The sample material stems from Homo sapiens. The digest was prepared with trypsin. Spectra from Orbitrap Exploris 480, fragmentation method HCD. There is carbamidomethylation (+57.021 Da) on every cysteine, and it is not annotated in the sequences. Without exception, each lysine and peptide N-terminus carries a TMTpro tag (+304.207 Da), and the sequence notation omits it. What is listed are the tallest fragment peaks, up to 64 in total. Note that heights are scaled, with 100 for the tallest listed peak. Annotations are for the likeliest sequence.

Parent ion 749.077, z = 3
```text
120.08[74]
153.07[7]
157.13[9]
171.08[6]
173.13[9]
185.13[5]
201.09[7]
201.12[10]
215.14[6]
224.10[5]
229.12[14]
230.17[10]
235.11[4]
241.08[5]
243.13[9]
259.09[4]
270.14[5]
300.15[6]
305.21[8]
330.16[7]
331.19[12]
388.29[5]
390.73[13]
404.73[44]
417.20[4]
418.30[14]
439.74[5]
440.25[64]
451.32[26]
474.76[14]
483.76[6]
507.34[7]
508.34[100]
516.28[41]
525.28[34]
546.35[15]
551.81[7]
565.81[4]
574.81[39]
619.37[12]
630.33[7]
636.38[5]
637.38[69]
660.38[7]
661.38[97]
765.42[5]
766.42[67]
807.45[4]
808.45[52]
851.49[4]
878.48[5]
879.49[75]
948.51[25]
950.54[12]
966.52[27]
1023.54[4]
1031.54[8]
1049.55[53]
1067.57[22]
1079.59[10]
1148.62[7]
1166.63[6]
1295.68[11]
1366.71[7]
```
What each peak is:
| m/z | ion |
|---|---|
| 451.32 | y1 |
| 508.34 | y2 |
| 637.38 | y3 |
| 766.42 | y4 |
| 950.54 | y6 |
| 1079.59 | y7 |
| 418.30 | b1 |
| 546.35 | b2 |
| 661.38 | b3 |
| 808.45 | b4 |
| 879.49 | b5 |
| 966.52 | b6 |
| 1067.57 | b7 |
| 1166.63 | b8 |
| 1295.68 | b9 |
| 1366.71 | b10 |
| 619.37 | y3-H2O |
| 948.51 | b6-H2O |
| 1049.55 | b7-H2O |
| 1148.62 | b8-H2O |
| 851.49 | a5 |
| 157.13 | internal AL-CO |
| 173.13 | internal TV-CO |
| 185.13 | internal AL |
| 201.09 | internal EA |
| 201.12 | internal TV |
| 215.14 | internal LE-CO |
| 229.12 | internal VE |
| 241.08 | internal EE-H2O |
| 243.13 | internal LE |
| 259.09 | internal EE |
| 300.15 | internal VEA |
| 330.16 | internal TVE |
| 417.20 | internal STVE |
| 120.08 | imm. F |
| 305.21 | whole tag |
Assignment: LQDFASTVEALEEGK
Probability: 0.99
Also possible: n/a
Chemical formula: C87[13C]14H163N19[15N]4O33
Calculated monoisotopic mass: 2244.2135 Da
From protein: Myosin-11 (MYH11, P35749)
Taxon: Homo sapiens